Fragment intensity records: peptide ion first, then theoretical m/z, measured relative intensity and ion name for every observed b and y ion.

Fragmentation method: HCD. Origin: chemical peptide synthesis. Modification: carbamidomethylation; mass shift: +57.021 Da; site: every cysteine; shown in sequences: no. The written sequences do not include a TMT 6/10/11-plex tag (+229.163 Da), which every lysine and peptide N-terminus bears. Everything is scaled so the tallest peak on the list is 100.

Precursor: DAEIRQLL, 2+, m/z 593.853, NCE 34
132.10 9 y1
245.19 12 y2
345.20 40 b1
373.24 2 y3
386.24 2 y6++
407.73 67 b5++
416.23 14 b2
471.76 33 b6++
528.31 33 b7++
529.35 13 y4
545.28 100 b3
642.43 60 y5
658.36 28 b4
771.47 5 y6
814.46 5 b5
842.51 35 y7

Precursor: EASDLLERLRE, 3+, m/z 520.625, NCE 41
148.06 2 y1
287.18 13 y4++
304.16 2 y2
359.21 10 b1
408.24 2 y6++
417.25 8 y3
430.25 12 b2
464.78 52 y7++
517.28 10 b3
522.30 2 y8++
565.81 4 y9++
572.31 4 b8++
601.33 12 y10++
628.86 4 b9++
632.31 100 b4
745.39 20 b5
858.48 3 b6
987.52 2 b7

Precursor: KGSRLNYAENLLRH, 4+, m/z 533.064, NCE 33
156.08 100 y1
294.22 7 b1++
296.53 6 b4+++
312.18 5 y2
326.70 3 y5++
372.24 11 b6+++
391.22 3 y6++
425.26 14 y3
426.60 11 b7+++
450.27 18 b8+++
493.29 32 b9+++
531.30 53 b10+++
538.35 7 y4
557.86 6 b6++
569.00 18 b11+++
606.69 9 b12+++
639.39 6 b7++
652.39 26 y5
674.91 4 b8++
739.43 14 b9++
781.43 13 y6
796.45 32 b10++
852.47 8 y7
852.99 9 b11++

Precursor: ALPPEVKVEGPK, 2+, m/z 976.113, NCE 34
301.21 55 b1
376.28 5 y1
414.29 84 b2
473.33 9 y2
511.34 4 b3
530.35 24 y3
558.36 2 y6++
597.39 1 b7++
607.90 4 y7++
608.40 1 b4
646.92 2 b8++
659.39 9 y4
672.42 3 y8++
711.44 8 b9++
720.94 9 y9++
737.44 5 b5
739.95 2 b10++
758.46 6 y5
769.47 100 y10++
788.48 1 b11++
826.01 12 y11++
836.51 3 b6
1115.72 4 y6
1193.77 3 b7
1214.79 3 y7
1292.83 2 b8
1421.88 3 b9
1440.88 7 y9
1537.94 23 y10
1651.02 1 y11

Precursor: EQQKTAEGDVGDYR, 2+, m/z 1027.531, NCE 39
175.12 16 y1
338.18 100 y2
359.21 6 b1
487.27 4 b2
510.23 2 y4
609.30 29 y5
615.33 2 b3
723.39 11 b9++
781.35 7 y7
848.43 4 y13++
858.94 8 b12++
972.59 5 b4
981.43 2 y9
1073.64 3 b5
1082.47 3 y10
1273.72 3 b7
1445.76 8 b9
1716.88 3 b12

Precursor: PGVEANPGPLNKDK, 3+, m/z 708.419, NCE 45
327.22 4 b1
376.28 100 y1
384.24 53 b2
481.81 2 y4++
483.31 59 b3
491.30 20 y2
538.35 2 y5++
586.87 10 y6++
612.36 94 b4
615.38 6 y7++
663.91 14 y8++
683.39 47 b5
797.44 79 b6
848.56 10 y3
874.49 2 b13++
894.49 6 b7
962.60 14 y4
1172.74 20 y6
1229.76 9 y7
1326.81 16 y8

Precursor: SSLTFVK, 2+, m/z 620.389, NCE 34
317.20 47 b1
376.28 100 y1
404.23 46 b2
475.34 42 y2
517.32 48 b3
618.37 57 b4
622.41 49 y3
723.46 53 y4
765.43 40 b5
836.54 19 y5
864.50 36 b6
923.58 23 y6

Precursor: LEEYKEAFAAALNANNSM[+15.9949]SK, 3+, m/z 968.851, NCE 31
376.28 15 y1
463.31 23 y2
472.30 8 b2
561.33 8 b5++
601.34 8 b3
610.34 8 y3
625.86 23 b6++
661.37 23 b7++
697.38 15 y4
734.91 38 b8++
770.43 62 b9++
805.95 85 b10++
811.42 15 y5
841.46 100 b11++
898.01 69 b12++
925.46 31 y6
955.03 54 b13++
990.55 38 b14++
996.50 23 y7
1047.57 31 b15++
1104.59 15 b16++
1110.54 31 y8
1223.63 15 y9
1294.66 8 y10
1365.70 8 y11

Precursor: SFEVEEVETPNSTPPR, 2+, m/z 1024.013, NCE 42
175.12 38 y1
272.17 13 y2
317.20 74 b1
369.22 63 y3
464.27 34 b2
470.27 11 y4
557.30 8 y5
593.31 100 b3
671.35 2 y6
692.38 32 b4
768.40 20 y7
821.42 43 b5
869.45 14 y8
950.47 51 b6
998.49 7 y9
1049.54 14 b7
1097.56 7 y10
1178.58 12 b8
1226.60 4 y11
1279.63 2 b9
1355.64 4 y12
1454.71 5 y13

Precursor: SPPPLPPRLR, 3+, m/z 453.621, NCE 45
175.12 16 y1
271.18 4 y4++
288.20 5 y2
317.20 100 b1
319.71 9 y5++
414.26 15 b2
424.78 4 y7++
444.30 2 y3
473.30 5 y8++
511.31 1 b3
541.36 5 y4
638.41 12 y5
751.49 2 y6
848.55 6 y7
945.60 3 y8

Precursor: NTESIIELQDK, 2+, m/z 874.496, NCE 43
344.21 50 b1
376.28 100 y1
445.26 28 b2
491.30 20 y2
574.30 60 b3
619.36 18 y3
661.34 88 b4
732.45 17 y4
774.42 45 b5
861.49 12 y5
887.50 25 b6
974.57 10 y6
1016.55 27 b7
1087.66 3 y7
1129.63 3 b8
1174.69 3 y8

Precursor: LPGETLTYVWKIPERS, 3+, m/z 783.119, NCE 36
262.15 13 y2
343.25 100 b1
391.19 2 y3
440.31 2 b2
479.80 3 y6++
488.25 33 y4
497.33 2 b3
572.84 11 y7++
601.33 13 y5
622.37 6 y8++
626.37 14 b4
703.90 7 y9++
727.42 14 b5
754.43 38 y10++
810.97 4 y11++
840.50 7 b6
861.49 9 y12++
874.01 18 b11++
926.01 3 y13++
930.56 9 b12++
941.55 12 b7
954.53 6 y14++
958.59 9 y6
1003.05 84 y15++
1043.60 3 b14++
1104.61 5 b8
1144.67 14 y7
1203.68 3 b9
1243.74 6 y8
1406.80 6 y9
1507.85 3 y10